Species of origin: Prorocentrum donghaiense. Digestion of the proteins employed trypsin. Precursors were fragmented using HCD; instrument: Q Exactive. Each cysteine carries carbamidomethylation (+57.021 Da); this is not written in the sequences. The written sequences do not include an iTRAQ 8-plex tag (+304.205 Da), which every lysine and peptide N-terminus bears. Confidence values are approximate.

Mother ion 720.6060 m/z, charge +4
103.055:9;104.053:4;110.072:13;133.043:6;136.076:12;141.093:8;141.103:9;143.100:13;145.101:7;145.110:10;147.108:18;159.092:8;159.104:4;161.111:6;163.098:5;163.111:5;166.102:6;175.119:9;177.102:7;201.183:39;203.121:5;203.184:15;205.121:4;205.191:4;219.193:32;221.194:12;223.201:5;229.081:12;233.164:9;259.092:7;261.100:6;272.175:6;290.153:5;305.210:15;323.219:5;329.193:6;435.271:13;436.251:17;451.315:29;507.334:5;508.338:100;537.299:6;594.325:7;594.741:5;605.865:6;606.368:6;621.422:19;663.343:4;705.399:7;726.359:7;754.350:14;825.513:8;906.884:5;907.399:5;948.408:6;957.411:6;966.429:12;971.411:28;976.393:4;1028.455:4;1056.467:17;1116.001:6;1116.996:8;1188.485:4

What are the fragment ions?
104.053: Imm-M | 133.043: Imm-C(cam) | 305.210: cleaved tag | 436.251: b1+ | 451.315: y1+ | 508.338: y2+ | 537.299: b2+ | 594.325: b3+ | 621.422: y3+ | 726.359: a4+ | 754.350: b4+ | 825.513: y5+ | 906.884: b14++ | 966.429: b6+ | 971.411: b15++ | 1056.467: b17++

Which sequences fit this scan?
MTGCPN[Deamidated]SCGRPSMAEIGFIGK
Match confidence: very likely
Next best: n/a

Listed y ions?
y1, y2, y3 and y5.

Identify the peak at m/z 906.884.
What appears at m/z 906.884 is b14++, namely the first 14 residues (MTGCPNSCGRPSMA), charge 2+.